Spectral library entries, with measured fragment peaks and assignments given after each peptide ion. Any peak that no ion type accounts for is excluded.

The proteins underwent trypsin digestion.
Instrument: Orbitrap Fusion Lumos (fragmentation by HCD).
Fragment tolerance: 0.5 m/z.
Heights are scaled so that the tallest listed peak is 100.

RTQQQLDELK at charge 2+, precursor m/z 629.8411
* 242.16:4 "y2-H2O"
* 260.22:28 "y2"
* 371.22:14 "y3-H2O"
* 386.36:5 "b3"
* 389.27:13 "y3"
* 390.33:4 "y3 isotope"
* 504.30:7 "y4"
* 514.32:10 "b4"
* 515.37:3 "b4 isotope"
* 617.40:4 "y5"
* 642.37:18 "b5"
* 643.32:6 "b5 isotope"
* 727.44:8 "y6-H2O or a6"
* 738.49:3 "b6-NH3"
* 755.49:13 "b6"
* 853.45:9 "b7-NH3"
* 870.50:72 "b7"
* 871.52:29 "b7 isotope"
* 971.54:16 "a8"
* 982.52:8 "b8-NH3"
* 999.53:100 "b8"
* 1000.53:47 "b8 isotope"
* 1084.69:16 "y9-H2O or a9"
* 1095.61:4 "b9-NH3"
* 1102.53:3 "y9"
* 1112.67:36 "b9"
* 1113.65:25 "b9 isotope"
Match confidence: firm, 99%

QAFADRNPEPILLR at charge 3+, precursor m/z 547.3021
* 172.14:4 "a2"
* 175.14:4 "y1"
* 182.15:6 "b2-H2O"
* 200.16:4 "b2"
* 330.17:5 "b3-NH3"
* 347.24:2 "b3"
* 401.40:7 "y3"
* 419.55:2 "y7++"
* 506.43:13 "b9-H2O++"
* 514.43:3 "y4"
* 541.65:100 "prec-H2O+++"
* 554.40:6 "y9++"
* 594.51:3 "y5-NH3"
* 611.53:72 "y5"
* 612.47:30 "y5 isotope"
* 647.65:21 "y11++"
* 721.15:64 "y12++"
* 756.73:17 "y13++"
* 786.41:29 "b7-NH3"
* 787.39:14 "b7-NH3 isotope"
* 803.44:2 "b7"
* 837.57:5 "y7"
* 838.54:2 "y7 isotope"
* 951.55:2 "y8"
Match confidence: firm, 99%

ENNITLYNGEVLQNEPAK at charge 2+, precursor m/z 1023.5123
* 226.14:14 "b2-H2O"
* 244.10:53 "b2"
* 315.25:63 "y3"
* 340.17:57 "b3-H2O"
* 358.16:71 "b3"
* 359.15:14 "b3 isotope"
* 426.24:26 "y4-H2O"
* 444.29:12 "y4"
* 453.20:13 "b4-H2O"
* 471.21:21 "b4"
* 554.35:35 "b5-H2O"
* 558.30:35 "y5"
* 572.33:18 "b5"
* 667.31:17 "b6-H2O"
* 668.31:29 "b6-NH3 or y6-H2O"
* 685.38:19 "b6"
* 686.40:43 "y6"
* 687.32:14 "y6 isotope"
* 799.47:34 "y7"
* 898.54:31 "y8"
* 899.62:12 "y8 isotope"
* 1084.63:53 "y10"
* 1085.57:34 "y10 isotope"
* 1181.65:13 "y11-NH3"
* 1198.63:74 "y11"
* 1199.62:46 "y11 isotope"
* 1344.71:18 "y12-NH3"
* 1345.71:13 "y12-NH3 isotope"
* 1361.73:100 "y12"
* 1362.72:83 "y12 isotope"
* 1474.79:48 "y13"
* 1475.85:50 "y13 isotope"
* 1558.83:14 "y14-NH3"
* 1575.87:67 "y14"
* 1576.83:76 "y14 isotope"
Match confidence: firm, 99%

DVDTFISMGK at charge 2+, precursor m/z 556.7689
* 186.22:5 "y2-H2O"
* 187.13:100 "a2"
* 204.20:10 "y2"
* 215.14:23 "b2"
* 312.21:3 "b3-H2O"
* 330.19:10 "b3"
* 335.23:13 "y3"
* 413.27:6 "b4-H2O"
* 422.30:31 "y4"
* 423.30:7 "y4 isotope"
* 431.23:7 "b4"
* 535.36:19 "y5"
* 536.32:4 "y5 isotope"
* 560.26:3 "b5-H2O"
* 682.42:21 "y6"
* 683.42:6 "y6 isotope"
* 783.48:22 "y7"
* 784.47:10 "y7 isotope"
* 880.49:11 "y8-H2O"
* 898.47:77 "y8"
* 899.47:39 "y8 isotope"
Match confidence: firm, 99%